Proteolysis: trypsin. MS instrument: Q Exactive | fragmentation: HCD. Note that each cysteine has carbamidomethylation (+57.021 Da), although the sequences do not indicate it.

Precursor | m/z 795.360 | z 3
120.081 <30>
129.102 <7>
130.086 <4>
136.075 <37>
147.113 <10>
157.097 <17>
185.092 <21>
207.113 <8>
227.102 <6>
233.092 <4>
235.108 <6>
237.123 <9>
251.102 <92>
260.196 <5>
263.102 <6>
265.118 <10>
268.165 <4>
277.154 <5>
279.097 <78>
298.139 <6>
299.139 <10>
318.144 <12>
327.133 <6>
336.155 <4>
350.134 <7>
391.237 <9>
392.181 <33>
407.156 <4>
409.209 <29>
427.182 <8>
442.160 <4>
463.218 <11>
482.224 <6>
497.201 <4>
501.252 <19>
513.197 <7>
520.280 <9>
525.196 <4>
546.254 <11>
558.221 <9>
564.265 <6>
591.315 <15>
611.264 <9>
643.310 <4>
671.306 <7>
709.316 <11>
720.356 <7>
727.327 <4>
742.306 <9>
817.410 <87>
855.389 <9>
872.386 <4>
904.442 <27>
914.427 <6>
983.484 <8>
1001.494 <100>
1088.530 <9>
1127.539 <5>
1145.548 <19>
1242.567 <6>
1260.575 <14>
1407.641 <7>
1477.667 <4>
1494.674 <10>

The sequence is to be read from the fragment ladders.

The precursor is at m/z 795.360, its charge is 3+, and its neutral mass is 2383.058 Da.

From the C-terminus, the y series, with water plus one proton (19.018) as its origin:
y1 147.113: +128.095 = K
y2 260.196: +113.083 = L/I
y3 391.237: +131.041 = M
y4 520.280: +129.043 = E
y5 591.315: +71.035 = A
y6 720.356: +129.041 = E
y7 817.410: +97.054 = P
y8 904.442: +87.032 = S
y9 1001.494: +97.052 = P
y10 1088.530: +87.036 = S
y11 1145.548: +57.018 = G
y12 1260.575: +115.027 = D
y13 1407.641: +147.066 = F
y14 1494.674: +87.033 = S
Whole peptide (MH+) minus the last y ion: 889.39 = residues not identified by this step

b ladder from the N-terminus, baseline proton = 1.007:
b2 279.097: +278.090 = a gap (could be D + Y, or F + M, or M + M(+15.99), in either order)
b3 392.181: +113.084 = L/I
b4 463.218: +71.037 = A
b5 564.265: +101.047 = T
b6 727.327: +163.062 = Y

Between the cleavages of b 727.327 and y 1494.674, by the precursor mass: 163.07 = Y

From these steps alone: <gap 278.090>LATYYSFDGSPSPEAEMLK. L = Leu or Ile.

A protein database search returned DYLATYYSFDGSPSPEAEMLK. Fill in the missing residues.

DY weighs 278.090, for the gap of 278.090.
Calculated mass 2383.057 Da; observed 2383.058 Da.

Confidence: secure, 99%
Peak assignments: 1001.494 y9, 251.102 a2, 817.410 y7, 279.097 b2, 136.075 Y immonium, 392.181 b3, 120.081 F immonium, 409.209 y7(2+), 904.442 y8, 185.092 SP internal, 1145.548 y11, 501.252 y9(2+), 157.097 SP-CO internal, 591.315 y5, 1260.575 y12, 318.144 ATY-H2O internal, 709.316 b6-H2O, 463.218 b4, 546.254 b5-H2O, 147.113 y1, 299.139 YY-CO internal, 265.118 TY internal, 1494.674 y14, 237.123 TY-CO internal, 611.264 PSPEAE internal, 391.237 y3, 520.280 y4, 1088.530 y10, 558.221 PEAEM internal, 427.182 PEAE internal, 207.113 SF-CO internal, 983.484 y9-H2O, 720.356 y6, 513.197 YSFD internal, 1407.641 y13, 671.306 PEAEML internal, 129.102 y1-H2O, 350.134 SFD internal, 564.265 b5, 263.102 FD internal, 298.139 PEA internal, 1242.567 y12-H2O, 227.102 PE internal, 327.133 YY internal, 235.108 SF internal, 482.224 PSPEA internal, 260.196 y2, 1127.539 y11-H2O, 277.154 YL internal, 336.155 ATY internal, 872.386 b7-H2O, 130.086 y1-NH3, 727.327 b6, 407.156 SFDG internal